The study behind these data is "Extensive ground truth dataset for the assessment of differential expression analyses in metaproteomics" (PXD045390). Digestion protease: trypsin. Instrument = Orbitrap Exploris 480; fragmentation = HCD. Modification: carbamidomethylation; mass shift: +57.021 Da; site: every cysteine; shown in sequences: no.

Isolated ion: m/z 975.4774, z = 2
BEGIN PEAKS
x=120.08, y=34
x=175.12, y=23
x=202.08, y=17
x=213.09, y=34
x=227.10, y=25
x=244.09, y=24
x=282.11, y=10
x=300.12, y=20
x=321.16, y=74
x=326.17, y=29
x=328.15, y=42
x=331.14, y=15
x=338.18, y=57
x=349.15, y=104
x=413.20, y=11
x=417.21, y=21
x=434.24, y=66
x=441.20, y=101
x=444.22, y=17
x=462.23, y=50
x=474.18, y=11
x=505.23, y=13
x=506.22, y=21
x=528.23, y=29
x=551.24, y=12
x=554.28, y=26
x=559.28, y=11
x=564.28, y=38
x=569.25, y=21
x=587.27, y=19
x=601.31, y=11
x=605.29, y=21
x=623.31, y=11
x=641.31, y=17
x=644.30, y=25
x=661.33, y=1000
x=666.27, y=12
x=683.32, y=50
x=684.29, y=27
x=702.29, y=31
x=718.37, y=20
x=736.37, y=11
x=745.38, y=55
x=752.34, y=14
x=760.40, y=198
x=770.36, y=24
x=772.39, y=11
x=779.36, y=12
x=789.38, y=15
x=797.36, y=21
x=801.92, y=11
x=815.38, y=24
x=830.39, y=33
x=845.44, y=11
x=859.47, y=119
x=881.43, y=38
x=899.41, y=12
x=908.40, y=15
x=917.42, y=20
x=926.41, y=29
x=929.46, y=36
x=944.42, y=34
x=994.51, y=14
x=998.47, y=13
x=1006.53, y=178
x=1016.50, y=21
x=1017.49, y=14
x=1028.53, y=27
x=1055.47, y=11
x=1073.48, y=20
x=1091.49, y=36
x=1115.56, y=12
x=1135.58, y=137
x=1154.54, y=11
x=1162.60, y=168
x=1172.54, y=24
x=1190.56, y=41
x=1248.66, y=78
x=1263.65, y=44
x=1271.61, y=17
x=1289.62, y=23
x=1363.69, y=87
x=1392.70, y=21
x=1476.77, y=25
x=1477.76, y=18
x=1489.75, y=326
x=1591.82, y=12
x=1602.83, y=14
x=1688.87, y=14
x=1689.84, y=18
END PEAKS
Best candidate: SSSPDLDLEFVVPPEYR, weak, 50%; SSSPDIDLEFVVPPEYR, weak, 50%
I/L variants: identical fragment masses.
Observed mass: 1948.940 Da
Peak annotations (first sequence):
m/z 120.08: imm(F)
m/z 175.12: y1
m/z 213.09: int. PD
m/z 227.10: int. PE
m/z 244.09: b3-H2O
m/z 282.11: int. SPD-H2O
m/z 300.12: int. SPD
m/z 321.16: y2-NH3
m/z 326.17: int. PDL
m/z 338.18: y2
m/z 413.20: int. SPDL
m/z 441.20: int. PDLD
m/z 474.18: b5
m/z 505.23: int. DLEF
m/z 554.28: int. PDLDL
m/z 564.28: y4
m/z 569.25: b6-H2O
m/z 587.27: b6
m/z 644.30: y5-NH3
m/z 661.33: y5
m/z 683.32: int. PDLDLE
m/z 702.29: b7
m/z 760.40: y6
m/z 797.36: b8-H2O
m/z 815.38: b8
m/z 859.47: y7
m/z 926.41: b9-H2O
m/z 944.42: b9
m/z 1006.53: y8
m/z 1073.48: b10-H2O
m/z 1091.49: b10
m/z 1135.58: y9
m/z 1172.54: b11-H2O
m/z 1190.56: b11
m/z 1248.66: y10
m/z 1271.61: b12-H2O
m/z 1289.62: b12
m/z 1363.69: y11
m/z 1476.77: y12